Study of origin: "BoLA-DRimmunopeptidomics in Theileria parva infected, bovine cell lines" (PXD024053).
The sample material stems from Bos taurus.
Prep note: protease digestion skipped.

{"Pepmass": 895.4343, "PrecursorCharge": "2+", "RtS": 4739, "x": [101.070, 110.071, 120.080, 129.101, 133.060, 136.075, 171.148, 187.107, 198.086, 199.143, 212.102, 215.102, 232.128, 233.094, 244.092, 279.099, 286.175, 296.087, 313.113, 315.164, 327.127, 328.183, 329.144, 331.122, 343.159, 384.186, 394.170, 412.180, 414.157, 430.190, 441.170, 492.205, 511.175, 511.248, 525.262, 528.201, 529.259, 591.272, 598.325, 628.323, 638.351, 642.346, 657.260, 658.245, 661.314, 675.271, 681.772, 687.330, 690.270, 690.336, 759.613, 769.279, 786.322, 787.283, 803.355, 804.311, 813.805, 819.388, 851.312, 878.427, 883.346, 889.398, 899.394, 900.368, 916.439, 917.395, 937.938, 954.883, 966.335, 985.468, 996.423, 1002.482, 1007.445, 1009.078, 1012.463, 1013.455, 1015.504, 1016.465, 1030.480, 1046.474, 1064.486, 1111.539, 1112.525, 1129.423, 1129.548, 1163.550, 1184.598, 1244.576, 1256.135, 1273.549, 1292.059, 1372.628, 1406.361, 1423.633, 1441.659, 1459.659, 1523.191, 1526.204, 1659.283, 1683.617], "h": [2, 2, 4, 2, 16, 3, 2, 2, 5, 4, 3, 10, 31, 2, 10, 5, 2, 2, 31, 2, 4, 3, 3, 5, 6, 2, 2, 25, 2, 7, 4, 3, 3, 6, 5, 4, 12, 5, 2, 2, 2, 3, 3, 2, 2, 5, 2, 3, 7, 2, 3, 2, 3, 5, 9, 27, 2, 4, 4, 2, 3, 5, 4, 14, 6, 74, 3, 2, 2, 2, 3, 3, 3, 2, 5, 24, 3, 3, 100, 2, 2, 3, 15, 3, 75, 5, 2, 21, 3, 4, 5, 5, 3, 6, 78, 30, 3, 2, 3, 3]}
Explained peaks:
101.070: imm Q
120.080: imm F
133.060: y1
171.148: internal VV-CO
187.107: internal SV
199.143: internal VV
212.102: b2
215.102: y2-NH3
232.128: y2
244.092: internal DQ
286.175: internal SVV
313.113: internal DQS-H2O
315.164: internal QSV
327.127: b3
328.183: internal LVD
331.122: internal DQS
343.159: internal VDQ
414.157: internal PDNS
430.190: internal VDQS
441.170: b4
511.175: b5-NH3
528.201: b5
529.259: y5-NH3
657.260: b6-H2O
658.245: b6-NH3
661.314: y6
675.271: b6
690.270: internal PDNSFE
787.283: b7-NH3
804.311: b7
889.398: a8
899.394: b8-H2O
900.368: b8-NH3
917.395: b8
1002.482: a9
1012.463: b9-H2O
1013.455: b9-NH3
1030.480: b9
1111.539: b10-H2O
1112.525: b10-NH3
1129.548: b10
1244.576: b11
1372.628: b12
1441.659: b13-H2O
1459.659: b13
Peptide candidates: {"NPDNSFEILVDQSVVN": "99%"}
Molecular formula: C77H120N20O29
Theoretical neutral mass: 1788.8530 Da
Mass error: +0.6 ppm
Intensity explained: 77%
Bond coverage: 14 of 15
Taxon: Bos taurus
Measured neutral mass: 1788.854 Da
Order not shown by the fragments: N1-P2
Probably co-isolated: AGAEYVVESTGVFTTME, 2+, precursor 895.91. Ions: y2 279.099, b4 329.144, b5 492.205, b6 591.272, b8 819.388, b11 1064.486, b12 1163.550